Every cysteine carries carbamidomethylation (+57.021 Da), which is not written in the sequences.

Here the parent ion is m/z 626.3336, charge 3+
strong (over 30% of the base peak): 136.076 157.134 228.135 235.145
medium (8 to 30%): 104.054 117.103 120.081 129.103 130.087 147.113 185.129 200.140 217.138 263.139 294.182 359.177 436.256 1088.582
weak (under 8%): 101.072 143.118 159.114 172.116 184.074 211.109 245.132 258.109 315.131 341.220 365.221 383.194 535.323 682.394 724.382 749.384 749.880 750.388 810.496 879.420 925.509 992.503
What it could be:
  VYVQEGIYDKFVAAFK	very strong, 99%
Elemental formula: C91H133N19O24; Error: +1.0 ppm; Cleavages seen: 10 of 15; Protein: Aldehyde dehydrogenase (NCU03415, Q1K5E9); Neutral mass: 1875.979 Da
Fragment annotation: Imm-Q (101.072), Imm-F (120.081), y(1)-H2O (129.103), y(1)-NH3 (130.087), Imm-Y (136.076), y(1) (147.113), int(VQ-CO) (200.140), int(VQ) (228.135), a(2) (235.145), b(2)-H2O (245.132), int(QE) (258.109), b(2) (263.139), y(2) (294.182), int(QEG) (315.131), y(3) (365.221), y(4) (436.256), y(5) (535.323), y(6) (682.394), y(13)-H2O^2+ (749.384), y(13)-NH3^2+ (749.880), y(13)-NH3^2+ 13C (750.388), y(7) (810.496), y(8) (925.509), y(9) (1088.582)

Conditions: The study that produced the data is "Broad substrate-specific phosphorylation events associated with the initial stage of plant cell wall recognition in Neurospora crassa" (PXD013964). This sample is of Neurospora crassa origin. Sample conditions: strain: FGSC 2489; genotype: wild type; medium: Vogel's salts, pre-grown on 2% sucrose; treatment: D-xylose; dose: 2 mM; time: 2 minute. Digestion protease: trypsin. For these measurements the instrument was Q Exactive.